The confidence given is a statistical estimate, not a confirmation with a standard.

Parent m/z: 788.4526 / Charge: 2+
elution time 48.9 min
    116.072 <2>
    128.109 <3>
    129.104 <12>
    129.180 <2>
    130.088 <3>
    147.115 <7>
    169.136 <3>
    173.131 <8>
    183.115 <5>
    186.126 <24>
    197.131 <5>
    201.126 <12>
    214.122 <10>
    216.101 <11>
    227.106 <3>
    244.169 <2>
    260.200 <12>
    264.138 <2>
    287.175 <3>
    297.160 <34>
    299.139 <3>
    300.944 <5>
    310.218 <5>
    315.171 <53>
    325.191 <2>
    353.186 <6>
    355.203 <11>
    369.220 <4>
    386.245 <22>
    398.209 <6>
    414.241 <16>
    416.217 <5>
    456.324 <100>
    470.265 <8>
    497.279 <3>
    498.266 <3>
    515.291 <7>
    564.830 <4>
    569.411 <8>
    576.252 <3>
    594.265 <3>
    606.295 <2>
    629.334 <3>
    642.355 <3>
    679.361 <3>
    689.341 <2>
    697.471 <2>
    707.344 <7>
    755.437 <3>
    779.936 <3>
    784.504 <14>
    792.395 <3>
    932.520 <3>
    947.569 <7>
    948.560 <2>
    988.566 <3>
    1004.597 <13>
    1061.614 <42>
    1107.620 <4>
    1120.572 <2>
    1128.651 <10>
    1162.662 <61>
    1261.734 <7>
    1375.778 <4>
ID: VTNVTGGYSQIPVLK - 0.99
Calculated monoisotopic mass: 1574.8668 Da
Error: +15.1 ppm
Share of listed intensity explained: 82%
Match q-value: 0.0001
Protein: ABC transporter ATP-binding protein (CKN69_08440, A0A7Z8G547)
Location: 5-19
Organism: Carnobacterium divergens
Observed mass: 1574.891 Da
Order not shown by the fragments: V1-T2, P12-V13
Peak assignments:
    116.072 <2> [?]
    128.109 <3> [?]
    129.104 <12> [y1-18]
    129.180 <2> [?]
    130.088 <3> [y1-17]
    147.115 <7> [y1]
    169.136 <3> [int PV-28]
    173.131 <8> [a2]
    183.115 <5> [b2-18]
    186.126 <24> [int NV-28]
    197.131 <5> [int PV]
    201.126 <12> [b2]
    214.122 <10> [int NV]
    216.101 <11> [int TN]
    227.106 <3> [?]
    244.169 <2> [?]
    260.200 <12> [y2]
    264.138 <2> [?]
    287.175 <3> [a3]
    297.160 <34> [b3-18]
    299.139 <3> [?]
    300.944 <5> [?]
    310.218 <5> [int IPV]
    315.171 <53> [b3]
    325.191 <2> [?]
    353.186 <6> [?]
    355.203 <11> [?]
    369.220 <4> [?]
    386.245 <22> [a4]
    398.209 <6> [?]
    414.241 <16> [b4]
    416.217 <5> [int TNVT]
    456.324 <100> [y4]
    470.265 <8> [?]
    497.279 <3> [b5-18]
    498.266 <3> [b5-17]
    515.291 <7> [b5]
    564.830 <4> [?]
    569.411 <8> [y5]
    576.252 <3> [?]
    594.265 <3> [?]
    606.295 <2> [?]
    629.334 <3> [b7]
    642.355 <3> [?]
    679.361 <3> [?]
    689.341 <2> [?]
    697.471 <2> [y6]
    707.344 <7> [?]
    755.437 <3> [?]
    779.936 <3> [precursor-17^2+]
    784.504 <14> [y7]
    792.395 <3> [b8]
    932.520 <3> [?]
    947.569 <7> [y8]
    948.560 <2> [?]
    988.566 <3> [?]
    1004.597 <13> [y9]
    1061.614 <42> [y10]
    1107.620 <4> [?]
    1120.572 <2> [b11]
    1128.651 <10> [?]
    1162.662 <61> [y11]
    1261.734 <7> [y12]
    1375.778 <4> [y13]

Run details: For digestion, trypsin was used. The peptide ions were fragmented by HCD; the mass spectrometer was Q Exactive HF-X.